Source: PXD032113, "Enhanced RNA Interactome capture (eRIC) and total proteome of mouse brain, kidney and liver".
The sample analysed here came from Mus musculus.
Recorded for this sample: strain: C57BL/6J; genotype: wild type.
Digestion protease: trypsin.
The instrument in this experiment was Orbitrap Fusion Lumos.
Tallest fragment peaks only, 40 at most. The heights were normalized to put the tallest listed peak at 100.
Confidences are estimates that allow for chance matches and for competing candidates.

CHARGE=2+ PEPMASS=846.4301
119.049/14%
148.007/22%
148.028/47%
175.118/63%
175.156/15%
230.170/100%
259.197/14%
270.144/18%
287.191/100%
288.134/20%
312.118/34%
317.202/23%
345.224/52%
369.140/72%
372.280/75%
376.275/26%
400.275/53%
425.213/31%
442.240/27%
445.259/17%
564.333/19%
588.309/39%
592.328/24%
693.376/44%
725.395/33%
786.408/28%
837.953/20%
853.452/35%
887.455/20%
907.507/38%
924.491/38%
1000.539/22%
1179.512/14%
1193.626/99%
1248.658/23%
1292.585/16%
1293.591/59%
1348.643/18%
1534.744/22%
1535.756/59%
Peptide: [TMT6plex]-GLPW[Trp->Kynurenin]QSSDQDVAR
Certainty: very weak, 35%
Observed mass: 1690.846 Da
Fragment ions:
175.118 → y1
345.224 → y3
588.309 → y5
1292.585 → y11
287.191 → b1
400.275 → b2
442.240 → y4-H2O
259.197 → a1
372.280 → a2
230.170 → whole tag